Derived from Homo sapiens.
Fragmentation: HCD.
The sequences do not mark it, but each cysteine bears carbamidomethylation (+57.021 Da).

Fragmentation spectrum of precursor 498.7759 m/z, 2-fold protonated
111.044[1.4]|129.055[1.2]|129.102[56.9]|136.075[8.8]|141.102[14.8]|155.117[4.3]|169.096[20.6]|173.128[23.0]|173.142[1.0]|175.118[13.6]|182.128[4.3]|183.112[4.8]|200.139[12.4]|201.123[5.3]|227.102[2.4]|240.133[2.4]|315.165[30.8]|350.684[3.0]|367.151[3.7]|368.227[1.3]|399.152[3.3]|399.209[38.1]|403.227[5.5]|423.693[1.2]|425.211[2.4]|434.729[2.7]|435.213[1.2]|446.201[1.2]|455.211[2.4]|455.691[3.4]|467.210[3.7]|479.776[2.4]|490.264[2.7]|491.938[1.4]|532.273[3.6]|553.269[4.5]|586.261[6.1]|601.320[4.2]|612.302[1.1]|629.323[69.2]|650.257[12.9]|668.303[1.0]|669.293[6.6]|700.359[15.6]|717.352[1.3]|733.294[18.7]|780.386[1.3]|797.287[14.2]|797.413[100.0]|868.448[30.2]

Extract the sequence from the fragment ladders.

The uncharged mass of the precursor at m/z 498.7759 (2+) is 995.537 Da.

y series | from C-terminus | start H2O + H+ (19.018):
y1 175.118: +156.100 = R
y3 403.227: +228.109 = a gap consistent with D + L/I, or E + V, or M + P
y4 532.273: +129.046 = E
y5 629.323: +97.050 = P
y6 700.359: +71.036 = A
y7 797.413: +97.054 = P
y8 868.448: +71.035 = A
MH+ exceeds the last y ion by 128.10, corresponding to K

Beginning at a proton (1.007), read the b ions from the N-terminus:
b2 200.139: +199.132 = a gap consistent with A + K
b4 368.227: +168.088 = a gap consistent with A + P

Together the steps give KAPAPE{228.109}R, with each open stretch written as its mass.

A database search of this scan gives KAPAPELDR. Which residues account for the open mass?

228.109 = LD (calculated 228.111)
The whole peptide comes to 995.540 Da, against 995.537 measured.

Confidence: near certain, 99%
Peaks accounted for:
175.118: y1
403.227: y3
532.273: y4
629.323: y5
315.165: y5^2+
700.359: y6
350.684: y6^2+
797.413: y7
399.209: y7^2+
868.448: y8
434.729: y8^2+
200.139: b2
368.227: b4
612.302: y5-NH3
780.386: y7-NH3
182.128: b2-H2O
183.112: b2-NH3
490.264: p-NH3^2+
141.102: int AP-CO
169.096: int AP
227.102: int PE
240.133: int APA
455.211: int PELD